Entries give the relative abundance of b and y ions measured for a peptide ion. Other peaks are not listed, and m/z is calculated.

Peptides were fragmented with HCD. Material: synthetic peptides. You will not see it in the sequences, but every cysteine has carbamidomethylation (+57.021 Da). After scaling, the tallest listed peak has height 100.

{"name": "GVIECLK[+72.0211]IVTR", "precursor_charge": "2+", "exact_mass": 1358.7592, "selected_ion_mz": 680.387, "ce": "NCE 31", "mass_to_charge": [157.097,175.119,270.181,276.167,344.721,375.235,399.224,488.319,688.435,801.519,872.455,985.539,1084.607,1090.593], "relInt": [62.3,55.5,40.6,61.2,4.9,68.4,11.9,87.8,100.0,73.4,10.3,0.6,1.0,1.9], "ann": ["b2","y1","b3","y2","y5++","y3","b4","y4","y5","y6","b7","b8","b9","y8"]}

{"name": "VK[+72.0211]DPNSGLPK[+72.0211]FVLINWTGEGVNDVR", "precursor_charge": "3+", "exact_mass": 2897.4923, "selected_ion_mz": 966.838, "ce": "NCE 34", "mass_to_charge": [175.119,274.187,300.192,389.214,415.219,503.257,512.271,590.814,602.326,626.314,659.347,664.348,713.346,713.882,770.368,786.412,788.390,845.411,883.452,946.459,980.505,1008.531,1132.538,1180.621,1198.628,1242.648,1246.581,1327.689,1359.665,1426.758,1472.749,1539.842,1571.818,1652.926,1718.886], "relInt": [21.1,84.8,16.8,5.3,34.4,14.7,1.1,10.6,4.1,3.0,37.3,9.6,5.2,4.0,12.3,1.5,10.6,66.7,100.0,74.5,4.2,1.6,41.7,14.1,2.0,0.7,81.7,8.8,38.7,6.5,23.2,3.4,8.2,0.8,5.1], "ann": ["y1","y2","b2","y3","b3","y4","b4","b10++","y5","b5","y6","b11++","b6","b12++","b7","y14++","y7","y8","b8","y9","b9","y17++","y10","b10","b21++","y22++","y11","b11","y12","b12","y13","b13","y14","b14","y15"]}

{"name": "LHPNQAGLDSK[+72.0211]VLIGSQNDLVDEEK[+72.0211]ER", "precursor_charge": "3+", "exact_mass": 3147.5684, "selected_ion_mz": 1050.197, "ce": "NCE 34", "mass_to_charge": [175.119,251.150,304.162,504.278,590.305,617.315,633.320,661.342,666.849,762.363,831.447,877.390,946.474,976.458,1033.506,1089.542,1204.569,1233.622,1318.612,1332.691,1445.775,1533.703,1558.859,1590.724,1703.808], "relInt": [56.4,21.9,15.1,31.2,9.2,15.4,26.9,10.9,34.3,49.1,15.9,88.4,28.9,57.6,39.6,44.2,23.0,28.3,50.0,38.5,22.9,22.1,16.1,100.0,18.8], "ann": ["y1","b2","y2","y3","b5","b11++","y4","b6","b12++","y5","b8","y6","b9","y7","b10","y8","y9","b11","y10","b12","b13","y12","b14","y13","y14"]}

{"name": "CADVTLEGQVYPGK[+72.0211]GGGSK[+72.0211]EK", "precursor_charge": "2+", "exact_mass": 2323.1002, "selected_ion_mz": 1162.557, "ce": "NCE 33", "mass_to_charge": [563.304,620.325,677.346,734.368,846.366,934.484,991.505,1088.558,1251.622,1350.690,1535.770,1664.813], "relInt": [4.9,5.3,5.4,25.4,6.1,6.1,9.7,100.0,37.5,12.2,11.8,7.9], "ann": ["y4","y5","y6","y7","b8","y8","y9","y10","y11","y12","y14","y15"]}

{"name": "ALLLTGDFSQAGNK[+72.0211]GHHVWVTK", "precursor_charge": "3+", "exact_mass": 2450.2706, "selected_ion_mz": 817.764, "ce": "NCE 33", "mass_to_charge": [147.113,185.128,248.160,298.213,347.229,533.308,632.377,769.436,810.916,884.450,906.494,963.516,970.474,1020.998,1077.540,1334.696,1405.734], "relInt": [23.8,100.0,25.3,79.5,19.1,37.3,12.8,11.7,15.6,19.9,7.3,18.1,25.3,54.9,20.6,27.3,24.1], "ann": ["y1","b2","y2","b3","y3","y4","y5","y6","y14++","y15++","y7","y8","y17++","y18++","y19++","y11","y12"]}

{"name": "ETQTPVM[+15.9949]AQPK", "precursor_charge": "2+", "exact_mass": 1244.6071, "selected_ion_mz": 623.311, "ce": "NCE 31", "mass_to_charge": [147.113,231.098,244.166,359.156,372.224,393.713,443.261,444.236,460.204,557.257,558.790,590.297,689.365,786.418,874.398,887.466,1015.524], "relInt": [6.5,11.7,45.6,9.3,5.4,39.7,9.2,9.5,6.7,0.5,0.5,20.8,8.0,100.0,1.2,29.5,4.6], "ann": ["y1","b2","y2","b3","y3","y7++","y4","y8++","b4","b5","y10++","y5","y6","y7","b8","y8","y9"]}

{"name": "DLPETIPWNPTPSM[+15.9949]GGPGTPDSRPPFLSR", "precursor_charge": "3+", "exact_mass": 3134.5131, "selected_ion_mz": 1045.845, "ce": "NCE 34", "mass_to_charge": [175.119,229.118,326.171,375.235,455.214,480.275,556.261,586.315,669.345,716.409,742.386,770.897,936.457,959.542,986.981,1035.507,1074.569,1092.529,1171.622,1185.568,1234.095,1290.637], "relInt": [29.6,8.0,5.6,2.0,3.9,11.1,15.2,5.7,5.2,21.3,5.1,4.9,13.8,50.4,3.0,37.1,5.5,9.6,3.2,8.2,100.0,6.6], "ann": ["y1","b2","b3","y3","b4","y8++","b5","y10++","b6","y6","y14++","y15++","y18++","y8","y19++","y20++","y9","y21++","y10","y22++","y23++","y24++"]}

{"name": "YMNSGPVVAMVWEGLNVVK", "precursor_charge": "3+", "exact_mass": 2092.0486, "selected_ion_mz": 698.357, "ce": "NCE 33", "mass_to_charge": [147.113,173.128,246.181,345.250,409.154,459.293,553.208,572.377,629.398,749.329,758.441,848.397,919.434,944.520,1043.588,1174.629,1245.666,1344.734], "relInt": [20.5,11.8,24.8,6.7,9.1,24.3,8.0,6.9,61.6,24.9,55.2,12.8,26.9,100.0,27.3,16.2,16.6,4.3], "ann": ["y1","y3++","y2","y3","b3","y4","b5","y5","y6","b7","y7","b8","b9","y8","y9","y10","y11","y12"]}

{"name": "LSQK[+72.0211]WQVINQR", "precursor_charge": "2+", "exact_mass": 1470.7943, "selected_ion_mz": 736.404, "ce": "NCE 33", "mass_to_charge": [175.119,201.123,303.178,329.182,417.220,529.298,530.305,572.317,629.373,715.377,757.432,843.436,942.504,943.511,1143.627,1271.686,1358.718], "relInt": [13.9,5.7,8.4,12.7,32.0,12.7,41.1,2.6,36.7,3.9,64.3,3.2,2.5,100.0,41.5,7.2,4.0], "ann": ["y1","b2","y2","b3","y3","b4","y4","y8++","y5","b5","y6","b6","b7","y7","y8","y9","y10"]}